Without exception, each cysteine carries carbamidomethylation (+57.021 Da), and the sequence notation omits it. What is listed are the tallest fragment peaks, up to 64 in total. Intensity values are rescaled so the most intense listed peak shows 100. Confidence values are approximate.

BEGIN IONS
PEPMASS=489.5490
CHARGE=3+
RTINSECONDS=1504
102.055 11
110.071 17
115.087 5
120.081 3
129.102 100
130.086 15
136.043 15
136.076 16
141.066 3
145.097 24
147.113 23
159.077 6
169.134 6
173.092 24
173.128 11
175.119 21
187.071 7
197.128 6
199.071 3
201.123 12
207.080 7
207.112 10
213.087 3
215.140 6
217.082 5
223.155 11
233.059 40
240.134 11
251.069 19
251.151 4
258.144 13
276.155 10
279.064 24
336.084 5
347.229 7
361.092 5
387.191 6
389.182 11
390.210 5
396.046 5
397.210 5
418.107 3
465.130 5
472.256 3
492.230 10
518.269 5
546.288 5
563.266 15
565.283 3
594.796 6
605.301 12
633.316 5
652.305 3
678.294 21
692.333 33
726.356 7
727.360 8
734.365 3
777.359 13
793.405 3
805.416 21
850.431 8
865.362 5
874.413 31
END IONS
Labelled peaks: 102.06 -> immonium E, 129.10 -> y1-H2O, 130.09 -> y1-NH3, 136.04 -> a1, 147.11 -> y1, 251.07 -> a2, 258.14 -> y2-H2O, 276.16 -> y2, 279.06 -> b2, 336.08 -> b3, 387.19 -> y3-H2O, 389.18 -> y7^2+, 465.13 -> b4, 492.23 -> y4, 563.27 -> y5, 594.80 -> y11^2+, 652.31 -> y12^2+, 678.29 -> y6, 777.36 -> y7, 874.41 -> y8
Match: M[Dioxidation]DGEKPVDASEEK
Confidence in the match: high, 90%
Next best: nothing close
PTMs: dioxidation on M1; Molecular formula: C58H95N15O27S; Monoisotopic mass: 1465.6243 Da; Error: +0.6 ppm; Bond coverage: 11 of 12; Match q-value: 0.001; Protein: Threonine--tRNA ligase 1, cytoplasmic (Tars1, Q9D0R2); Position in protein: 13-25; Taxon: Mus musculus; Observed mass: 1465.625 Da

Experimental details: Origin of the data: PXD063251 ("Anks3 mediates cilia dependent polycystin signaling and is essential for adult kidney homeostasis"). organism=Mus musculus. The sample: strain: Pkd1 flox/flox; Pax8rtTA; TetOCre; material: primary kidney cell culture; extract: anti-Anks3 immunoprecipitate, 75 kDa gel band. Proteolysis: trypsin. Spectra from Q Exactive Plus.